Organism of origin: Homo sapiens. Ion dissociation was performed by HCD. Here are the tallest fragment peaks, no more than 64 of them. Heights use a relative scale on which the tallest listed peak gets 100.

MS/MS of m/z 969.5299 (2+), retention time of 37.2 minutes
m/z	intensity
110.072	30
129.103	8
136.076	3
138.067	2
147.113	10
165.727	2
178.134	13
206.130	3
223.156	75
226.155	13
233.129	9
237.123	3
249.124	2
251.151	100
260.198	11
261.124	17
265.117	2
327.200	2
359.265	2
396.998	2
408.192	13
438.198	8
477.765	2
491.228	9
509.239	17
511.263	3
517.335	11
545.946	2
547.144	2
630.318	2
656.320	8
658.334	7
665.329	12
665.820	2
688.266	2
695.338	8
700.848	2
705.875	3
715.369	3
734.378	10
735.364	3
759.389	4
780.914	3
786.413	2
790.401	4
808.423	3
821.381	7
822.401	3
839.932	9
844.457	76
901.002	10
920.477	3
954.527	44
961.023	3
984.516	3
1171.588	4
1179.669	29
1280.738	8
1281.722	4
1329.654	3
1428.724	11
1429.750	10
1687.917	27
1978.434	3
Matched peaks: 147.113: y1 +K | 260.198: y2 +I | 359.265: y3 +V | 517.335: y5 +SA | 954.527: y9 | 477.765: y9^2+ | 1179.669: y11 +PK | 1280.738: y12 +T | 1687.917: y15 +PYF | 844.457: y15^2+ | 901.002: y16^2+ +L | 251.151: b2 +HL | 511.263: b4 +PY | 658.334: b5 +F | 759.389: b6 +T | 790.401: b14^2+ | 839.932: b15^2+ +V | 129.103: y1-H2O | 223.156: a2 | 961.023: p-NH3^2+ | 226.155: internal-PK | 233.129: internal-PY-CO | 249.124: internal-FT | 261.124: internal-PY | 327.200: internal-TPK | 408.192: internal-PYF | 438.198: internal-PPQD | 509.239: internal-PYFT | 110.072: H immonium | 136.076: Y immonium
First choice: HLPYFTPKPPQDSAVIK
Estimated confidence: 0.99
Modifications: none | Chemical formula: C92H140N22O24 | Calculated monoisotopic mass: 1937.0411 Da | Error: +2.1 ppm | Share of listed intensity explained: 78% | Bond coverage: 10 of 16